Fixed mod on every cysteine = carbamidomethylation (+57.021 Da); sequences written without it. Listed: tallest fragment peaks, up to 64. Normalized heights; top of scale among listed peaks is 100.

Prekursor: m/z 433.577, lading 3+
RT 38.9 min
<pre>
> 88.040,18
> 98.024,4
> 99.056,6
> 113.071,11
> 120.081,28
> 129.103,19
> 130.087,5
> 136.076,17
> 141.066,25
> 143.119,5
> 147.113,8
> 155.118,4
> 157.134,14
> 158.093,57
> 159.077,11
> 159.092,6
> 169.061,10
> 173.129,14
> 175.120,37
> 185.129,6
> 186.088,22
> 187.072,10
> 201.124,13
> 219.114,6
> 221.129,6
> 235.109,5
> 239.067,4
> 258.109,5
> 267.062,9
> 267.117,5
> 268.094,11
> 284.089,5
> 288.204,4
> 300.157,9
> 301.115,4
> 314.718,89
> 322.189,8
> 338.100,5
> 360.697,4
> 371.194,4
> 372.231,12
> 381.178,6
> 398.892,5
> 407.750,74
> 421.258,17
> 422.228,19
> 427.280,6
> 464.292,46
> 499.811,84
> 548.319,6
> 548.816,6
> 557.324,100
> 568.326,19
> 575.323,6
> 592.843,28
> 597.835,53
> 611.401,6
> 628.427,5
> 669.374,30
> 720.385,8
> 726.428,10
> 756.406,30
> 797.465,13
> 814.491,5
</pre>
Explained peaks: 175.120 y1 +R; 628.427 y5; 314.718 y5(2+); 372.231 y6(2+) +D; 814.491 y7 +A; 407.750 y7(2+); 464.292 y8(2+) +L; 499.811 y9(2+) +A; 557.324 y10(2+) +D; 592.843 y11(2+) +A; 186.088 b2 +NA; 301.115 b3 +D; 427.280 y3-NH3; 611.401 y5-NH3; 726.428 y6-NH3; 797.465 y7-NH3; 548.319 y10-H2O(2+); 548.816 y10-NH3(2+); 169.061 b2-NH3; 284.089 b3-NH3; 158.093 a2; 157.134 internal-AL-CO; 159.077 internal-AD-CO; 185.129 internal-AL; 187.072 internal-AD; 258.109 internal-ADA; 300.157 internal-DAL; 371.194 internal-ADAL; 88.040 imm. D
Top candidate: NADALADALIRR (secure)
Mods: none | Chemical formula: C54H95N19O18 | Share of listed intensity explained: 62% | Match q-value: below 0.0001 | Measured neutral mass: 1297.709 Da

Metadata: The sample: organism: mouse cecal microbiota; treatment: 100% U-13C glucose labelling; medium: deoxygenated M9 medium with 0.3 g/L sodium thioglycolate; setting: anaerobic incubation. enzyme=trypsin. These are HCD spectra acquired on Orbitrap Fusion Lumos.